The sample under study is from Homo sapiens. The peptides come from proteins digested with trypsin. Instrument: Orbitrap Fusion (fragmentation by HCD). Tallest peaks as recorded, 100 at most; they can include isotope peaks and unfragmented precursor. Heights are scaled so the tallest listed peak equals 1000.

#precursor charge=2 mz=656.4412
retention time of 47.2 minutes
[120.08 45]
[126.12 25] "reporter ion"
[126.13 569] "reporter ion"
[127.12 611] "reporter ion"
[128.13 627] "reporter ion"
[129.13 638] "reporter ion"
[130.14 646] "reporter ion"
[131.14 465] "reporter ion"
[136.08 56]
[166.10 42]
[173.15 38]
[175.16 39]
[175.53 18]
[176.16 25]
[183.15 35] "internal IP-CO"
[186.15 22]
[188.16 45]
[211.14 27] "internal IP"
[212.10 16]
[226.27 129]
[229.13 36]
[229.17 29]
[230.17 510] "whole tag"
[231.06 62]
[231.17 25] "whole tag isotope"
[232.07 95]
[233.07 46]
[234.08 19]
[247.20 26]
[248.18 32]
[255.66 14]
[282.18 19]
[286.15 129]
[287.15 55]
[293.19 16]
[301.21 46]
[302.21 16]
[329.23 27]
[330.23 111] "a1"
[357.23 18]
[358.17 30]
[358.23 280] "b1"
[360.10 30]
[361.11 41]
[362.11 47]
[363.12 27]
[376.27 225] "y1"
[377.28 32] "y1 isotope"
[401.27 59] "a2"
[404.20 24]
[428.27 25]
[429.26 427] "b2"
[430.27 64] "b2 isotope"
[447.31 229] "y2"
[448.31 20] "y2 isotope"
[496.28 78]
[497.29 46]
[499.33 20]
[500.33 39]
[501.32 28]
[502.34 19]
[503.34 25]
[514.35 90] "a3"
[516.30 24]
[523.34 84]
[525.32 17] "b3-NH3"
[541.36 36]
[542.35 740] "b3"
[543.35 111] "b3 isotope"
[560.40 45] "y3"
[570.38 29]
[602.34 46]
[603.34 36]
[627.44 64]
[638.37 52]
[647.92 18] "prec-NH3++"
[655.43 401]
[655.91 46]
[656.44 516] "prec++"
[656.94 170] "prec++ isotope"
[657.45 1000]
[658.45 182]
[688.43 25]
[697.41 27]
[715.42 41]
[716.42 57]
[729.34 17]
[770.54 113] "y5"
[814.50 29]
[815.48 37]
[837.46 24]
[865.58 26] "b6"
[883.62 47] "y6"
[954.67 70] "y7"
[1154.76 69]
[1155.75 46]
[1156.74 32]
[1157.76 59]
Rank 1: [TMT6plex]-QALIPIAK[TMT6plex] (prob. 99%)
Mods: a TMT 6/10/11-plex tag on the N-terminus and a TMT 6/10/11-plex tag on K8 | Molecular formula: C56[13C]8H112N12[15N]2O14 | Monoisotopic mass: 1310.8692 Da | Error: -1.0 ppm | Matched intensity: 65% | Measured neutral mass: 1310.868 Da | Order not shown by the fragments: I4-P5